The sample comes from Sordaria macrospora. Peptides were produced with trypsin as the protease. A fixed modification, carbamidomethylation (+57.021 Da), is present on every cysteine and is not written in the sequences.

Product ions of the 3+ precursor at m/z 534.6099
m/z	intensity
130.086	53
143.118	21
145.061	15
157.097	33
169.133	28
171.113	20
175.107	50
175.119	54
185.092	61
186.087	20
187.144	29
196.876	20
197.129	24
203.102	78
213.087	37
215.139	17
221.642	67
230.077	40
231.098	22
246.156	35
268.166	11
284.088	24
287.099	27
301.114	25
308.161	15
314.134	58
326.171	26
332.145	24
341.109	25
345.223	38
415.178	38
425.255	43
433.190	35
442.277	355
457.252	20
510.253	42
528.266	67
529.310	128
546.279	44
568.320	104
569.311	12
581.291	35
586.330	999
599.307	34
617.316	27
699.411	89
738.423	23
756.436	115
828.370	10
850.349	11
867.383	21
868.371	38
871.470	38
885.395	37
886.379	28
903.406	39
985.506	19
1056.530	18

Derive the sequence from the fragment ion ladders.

In neutral form, the 3+ precursor at m/z 534.6099 has a mass of 1600.808 Da.

In the y series, reading runs from the C-terminus and begins at water plus a proton (19.018):
y1 175.119: +156.101 = R
y2 246.156: +71.037 = A
y3 345.223: +99.067 = V
y4 442.277: +97.054 = P
y5 529.310: +87.033 = S
y6 586.330: +57.020 = G
y7 699.411: +113.081 = L/I
y8 756.436: +57.025 = G
y9 871.470: +115.034 = D
y10 985.506: +114.036 = N
y11 1056.530: +71.024 = A
Delta mass, final y ion to intact peptide (MH+): 545.29 = a gap, not read here

Series: b; read from: N-terminus; start: a proton (1.007):
b2 203.102: +202.095 = a gap consistent with A + M, or T + T
b3 332.145: +129.043 = E
b4 433.190: +101.045 = T
b5 546.279: +113.089 = L/I
b6 617.316: +71.037 = A
b? 903.406: +286.090 = a gap, not read here

The steps fix [gap 202.095]ETLANDGLGSPVAR, where a mass stands for residues that they leave open. L = Leu or Ile.

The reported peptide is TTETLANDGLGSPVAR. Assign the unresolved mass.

202.095 Da is TT, whose residues add up to 202.095.
Total: 1600.806 Da calculated, 1600.808 Da from the precursor.

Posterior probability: 99%
Fragment annotation: 143.118 [int GL-CO], 145.061 [int GS], 169.133 [int PV-CO], 171.113 [int GL], 175.107 [a2], 175.119 [y1], 185.092 [b2-H2O], 186.087 [int AN], 187.144 [int TL-CO], 197.129 [int PV], 203.102 [b2], 213.087 [int TE-H2O], 215.139 [int TL], 221.642 [y4++], 230.077 [int ND], 231.098 [int TE], 246.156 [y2], 268.166 [int PVA], 287.099 [int NDG], 301.114 [int AND], 314.134 [b3-H2O], 332.145 [b3], 345.223 [y3], 415.178 [b4-H2O], 425.255 [y4-NH3], 433.190 [b4], 442.277 [y4], 528.266 [b5-H2O], 529.310 [y5], 546.279 [b5], 568.320 [y6-H2O], 569.311 [y6-NH3], 586.330 [y6], 599.307 [b6-H2O], 617.316 [b6], 699.411 [y7], 738.423 [y8-H2O], 756.436 [y8], 828.370 [b8-H2O], 871.470 [y9], 885.395 [b9-H2O], 886.379 [b9-NH3], 903.406 [b9], 985.506 [y10], 1056.530 [y11]